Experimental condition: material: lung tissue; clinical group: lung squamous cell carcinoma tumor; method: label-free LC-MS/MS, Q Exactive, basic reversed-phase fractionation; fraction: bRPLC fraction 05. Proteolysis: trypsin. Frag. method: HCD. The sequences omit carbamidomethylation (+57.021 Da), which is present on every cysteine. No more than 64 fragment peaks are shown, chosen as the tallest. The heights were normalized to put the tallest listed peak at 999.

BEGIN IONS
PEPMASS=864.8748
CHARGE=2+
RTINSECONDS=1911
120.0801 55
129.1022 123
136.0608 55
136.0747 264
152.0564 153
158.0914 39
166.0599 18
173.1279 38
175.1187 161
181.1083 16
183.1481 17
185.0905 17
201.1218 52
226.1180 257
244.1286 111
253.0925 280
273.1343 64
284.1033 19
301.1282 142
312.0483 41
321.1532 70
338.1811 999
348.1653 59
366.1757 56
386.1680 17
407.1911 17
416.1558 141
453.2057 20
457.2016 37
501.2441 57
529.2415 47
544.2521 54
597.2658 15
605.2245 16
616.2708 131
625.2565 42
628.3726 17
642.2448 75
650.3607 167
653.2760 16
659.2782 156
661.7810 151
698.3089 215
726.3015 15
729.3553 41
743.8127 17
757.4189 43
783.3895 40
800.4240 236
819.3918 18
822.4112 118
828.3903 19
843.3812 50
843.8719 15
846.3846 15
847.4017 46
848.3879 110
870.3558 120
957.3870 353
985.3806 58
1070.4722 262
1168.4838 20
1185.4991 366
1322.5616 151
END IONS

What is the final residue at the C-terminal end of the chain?
R, that is, arginine.

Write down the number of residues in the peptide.
It contains 15 residues.

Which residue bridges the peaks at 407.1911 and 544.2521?
Measured gap 137.0610 versus residue mass 137.0589: a match to histidine (H).

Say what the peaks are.
mz,ion
175.12,y1
338.18,y2
453.21,y3
597.27,y5
698.31,y6
870.36,y8
957.39,y9
1070.47,y10
1185.50,y11
1322.56,y12
661.78,y12^2
244.13,b2
407.19,b3
544.25,b4
659.28,b5
158.09,y1-NH3
321.15,y2-NH3
226.12,b2-H2O
173.13,internal IS-CO
201.12,internal IS
253.09,internal HD
273.13,internal YH-CO
301.13,internal YH
366.18,internal HDI
416.16,internal YHD
529.24,internal LYHD
136.07,imm Y

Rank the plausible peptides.
(carb)-SLYHDISGDTSGDYR 0.99

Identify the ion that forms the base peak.
m/z 338.1811 is due to y2, that is, the last 2 residues (YR), charge 1+.